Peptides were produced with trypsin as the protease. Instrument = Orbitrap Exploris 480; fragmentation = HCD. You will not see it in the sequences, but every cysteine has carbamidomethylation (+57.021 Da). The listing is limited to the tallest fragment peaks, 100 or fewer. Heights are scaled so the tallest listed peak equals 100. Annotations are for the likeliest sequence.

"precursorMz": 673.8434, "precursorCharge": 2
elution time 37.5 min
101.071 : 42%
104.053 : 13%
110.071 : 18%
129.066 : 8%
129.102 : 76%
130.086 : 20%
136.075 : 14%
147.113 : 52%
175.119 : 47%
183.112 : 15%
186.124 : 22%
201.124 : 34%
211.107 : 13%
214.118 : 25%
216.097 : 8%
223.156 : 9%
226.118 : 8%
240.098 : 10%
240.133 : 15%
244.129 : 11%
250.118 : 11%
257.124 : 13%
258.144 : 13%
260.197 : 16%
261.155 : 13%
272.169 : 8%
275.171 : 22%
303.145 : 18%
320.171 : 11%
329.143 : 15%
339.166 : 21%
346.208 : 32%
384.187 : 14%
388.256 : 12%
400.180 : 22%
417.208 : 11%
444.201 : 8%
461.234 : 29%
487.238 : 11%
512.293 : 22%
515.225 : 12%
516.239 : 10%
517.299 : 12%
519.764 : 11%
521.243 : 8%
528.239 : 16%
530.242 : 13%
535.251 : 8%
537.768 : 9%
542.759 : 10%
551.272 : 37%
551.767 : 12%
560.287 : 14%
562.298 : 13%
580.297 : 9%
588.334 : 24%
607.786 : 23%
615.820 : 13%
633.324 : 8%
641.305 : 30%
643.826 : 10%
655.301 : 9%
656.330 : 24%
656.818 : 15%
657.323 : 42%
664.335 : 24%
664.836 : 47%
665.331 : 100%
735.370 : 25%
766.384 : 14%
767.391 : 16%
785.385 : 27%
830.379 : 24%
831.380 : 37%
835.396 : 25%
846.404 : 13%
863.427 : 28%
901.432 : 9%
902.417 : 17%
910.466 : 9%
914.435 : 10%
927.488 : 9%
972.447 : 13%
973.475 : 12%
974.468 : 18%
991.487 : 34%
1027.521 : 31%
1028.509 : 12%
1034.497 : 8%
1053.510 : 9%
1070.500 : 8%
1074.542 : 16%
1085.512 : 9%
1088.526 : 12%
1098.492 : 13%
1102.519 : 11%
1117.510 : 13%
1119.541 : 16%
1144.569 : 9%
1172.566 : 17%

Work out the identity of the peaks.
175.119,y1 +R
512.293,y4 +HSI
785.385,y7 +GSE
914.435,y8 +E
1027.521,y9 +L
320.171,b2 +YR
562.298,b4 +LE
835.396,b7 +GSE
972.447,b8 +H
530.242,b9 2+ +S
1172.566,b10 +I
767.391,y7-H2O
384.187,y7-H2O 2+
303.145,b2-NH3
521.243,b9-H2O 2+
1144.569,a10
664.836,parent-H2O 2+
665.331,parent-NH3 2+
110.071,immonium H
136.075,immonium Y

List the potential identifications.
1. YRLEGSEHSIR (99%)

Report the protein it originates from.
Outer membrane efflux protein BepC (bepC, A0A6N2X8G1, Bacteroides intestinalis), residues 267 to 277; the same sequence is also encoded elsewhere (other genes: 3).

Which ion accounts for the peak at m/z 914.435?
Ion: y8. m/z: 914.435. Corresponds to the last 8 residues (EGSEHSIR), charge 1+.

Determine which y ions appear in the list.
y1, y4, y7, y8 and y9.